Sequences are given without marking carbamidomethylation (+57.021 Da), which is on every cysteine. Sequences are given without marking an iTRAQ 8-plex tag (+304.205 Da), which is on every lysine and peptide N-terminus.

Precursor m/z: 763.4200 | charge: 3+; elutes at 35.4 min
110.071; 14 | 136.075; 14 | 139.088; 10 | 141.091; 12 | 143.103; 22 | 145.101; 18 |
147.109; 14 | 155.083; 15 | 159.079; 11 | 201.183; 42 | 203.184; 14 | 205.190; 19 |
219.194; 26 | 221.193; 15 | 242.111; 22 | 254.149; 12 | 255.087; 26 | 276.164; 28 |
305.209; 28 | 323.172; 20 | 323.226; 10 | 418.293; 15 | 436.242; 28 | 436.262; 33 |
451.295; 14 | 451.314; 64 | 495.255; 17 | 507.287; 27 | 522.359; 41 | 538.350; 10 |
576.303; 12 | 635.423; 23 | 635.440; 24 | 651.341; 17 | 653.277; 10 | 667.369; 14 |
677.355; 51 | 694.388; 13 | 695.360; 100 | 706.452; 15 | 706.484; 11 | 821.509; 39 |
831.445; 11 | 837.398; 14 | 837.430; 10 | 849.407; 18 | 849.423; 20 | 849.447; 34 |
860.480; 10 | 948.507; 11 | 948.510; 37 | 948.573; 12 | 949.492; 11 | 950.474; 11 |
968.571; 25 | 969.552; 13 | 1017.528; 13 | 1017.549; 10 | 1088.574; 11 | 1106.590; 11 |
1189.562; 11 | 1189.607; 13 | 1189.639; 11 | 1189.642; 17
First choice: MASTPGVSATLFN[+0.9840]ALAK - 99%
Formula: C88[13C]14H170N24[15N]2O30S; Calculated mass: 2287.2707 Da; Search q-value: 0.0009; Residues the ladder does not order: M1-A2, S3-T4, P5-G6, S8-A9, T10-L11
Annotation: 155.083 internal PG; 254.149 internal PGV; 451.314 y1; 507.287 b2; 522.359 y2; 576.303 b3-18; 635.440 y3; 677.355 b4-18; 695.360 b4; 706.484 y4; 821.509 y5; 831.445 b6-18; 849.447 b6; 948.510 b7; 968.571 y6; 1017.528 b8-18; 1088.574 b9-18; 1106.590 b9; 1189.607 b10-18

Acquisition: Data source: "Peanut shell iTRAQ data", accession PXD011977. Organism of origin: Arachis hypogaea. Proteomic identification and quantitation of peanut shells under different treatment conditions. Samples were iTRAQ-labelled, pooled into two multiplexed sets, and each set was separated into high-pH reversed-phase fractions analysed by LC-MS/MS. Sample details: run type: fraction series; material: shell; extract: high-pH reversed-phase peptide fraction; itraq channels: mixed treatment conditions. enzyme=trypsin. Mass spectrometer: TripleTOF 5600.